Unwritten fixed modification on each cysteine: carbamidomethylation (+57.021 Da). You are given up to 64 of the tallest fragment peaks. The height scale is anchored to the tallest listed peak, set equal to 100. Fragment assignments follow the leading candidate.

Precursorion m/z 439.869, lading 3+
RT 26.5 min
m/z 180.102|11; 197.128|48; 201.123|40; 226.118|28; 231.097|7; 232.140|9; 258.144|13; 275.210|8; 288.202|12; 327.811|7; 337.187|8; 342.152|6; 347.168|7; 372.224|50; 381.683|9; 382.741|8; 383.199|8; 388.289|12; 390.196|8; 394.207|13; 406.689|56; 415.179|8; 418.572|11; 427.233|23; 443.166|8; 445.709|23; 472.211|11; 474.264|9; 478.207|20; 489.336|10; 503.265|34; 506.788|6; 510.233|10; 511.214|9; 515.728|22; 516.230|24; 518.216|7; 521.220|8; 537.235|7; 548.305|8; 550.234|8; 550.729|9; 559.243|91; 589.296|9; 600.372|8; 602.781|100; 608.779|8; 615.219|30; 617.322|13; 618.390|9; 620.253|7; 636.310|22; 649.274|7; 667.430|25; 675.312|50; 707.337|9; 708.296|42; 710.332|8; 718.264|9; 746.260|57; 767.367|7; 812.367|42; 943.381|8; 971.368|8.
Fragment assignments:
- 372.22: y3
- 503.27: y4
- 675.31: y6
- 812.37: y7
- 406.69: y7^2
- 472.21: y8^2
- 515.73: y9^2
- 559.24: y10^2
- 608.78: y11^2
- 201.12: b2
- 258.14: y2-NH3
- 550.23: y10-H2O^2
- 550.73: y10-NH3^2
- 516.23: y9^2+i
Peptide: TVSSMHGDMPQK
Reliability: almost certain, 99%
Other contenders: none
PTMs: none | Bond coverage: 8 of 11 | Protein match: Eukaryotic initiation factor 4A-III (EIF4A3, P38919) | Residues: 303-314 | Observed mass: 1316.585 Da | Order not shown by the fragments: G7-D8, P10-K12

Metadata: The sample was prepared from Homo sapiens. Sample details: material: cell lysate tryptic digest; method: 1D RP UHPLC-MS/MS, 600 min gradient. Peptides were fragmented with HCD.